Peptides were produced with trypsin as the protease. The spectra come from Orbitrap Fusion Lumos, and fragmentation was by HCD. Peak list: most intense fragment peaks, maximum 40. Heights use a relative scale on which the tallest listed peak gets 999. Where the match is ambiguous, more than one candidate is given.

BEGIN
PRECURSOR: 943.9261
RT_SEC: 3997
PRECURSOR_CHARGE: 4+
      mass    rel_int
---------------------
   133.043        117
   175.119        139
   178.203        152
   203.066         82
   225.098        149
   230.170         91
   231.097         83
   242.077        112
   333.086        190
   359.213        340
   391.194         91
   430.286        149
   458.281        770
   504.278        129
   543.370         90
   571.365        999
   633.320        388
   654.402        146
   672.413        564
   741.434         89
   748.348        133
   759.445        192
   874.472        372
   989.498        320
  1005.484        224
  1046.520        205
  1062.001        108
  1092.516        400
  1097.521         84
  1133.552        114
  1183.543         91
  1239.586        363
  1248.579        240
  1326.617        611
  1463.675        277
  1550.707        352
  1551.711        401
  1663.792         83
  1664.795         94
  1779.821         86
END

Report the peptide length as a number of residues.
33 residues long.

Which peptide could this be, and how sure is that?
- (tmt)-EVITSDDGSDC(cam)GDATELDISHSFSGSLDELSER (firm)

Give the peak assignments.
175.119	y1
391.194	y3
504.278	y4
633.320	y5
748.348	y6
1005.484	y9
1092.516	y10
1239.586	y11
1326.617	y12
1463.675	y13
1550.707	y14
1663.792	y15
359.213	b1
458.281	b2
571.365	b3
672.413	b4
759.445	b5
874.472	b6
989.498	b7
1046.520	b8
1133.552	b9
1248.579	b10
654.402	b4-H2O
741.434	b5-H2O
430.286	a2
543.370	a3
203.066	internal-SD
225.098	internal-SH
231.097	internal-TE
333.086	internal-DC(cam)G
133.043	imm(C(cam))
230.170	whole tag
1551.711	y14 isotope
1664.795	y15 isotope

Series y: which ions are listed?
y1, y3, y4, y5, y6, y9, y10, y11, y12, y13, y14 and y15.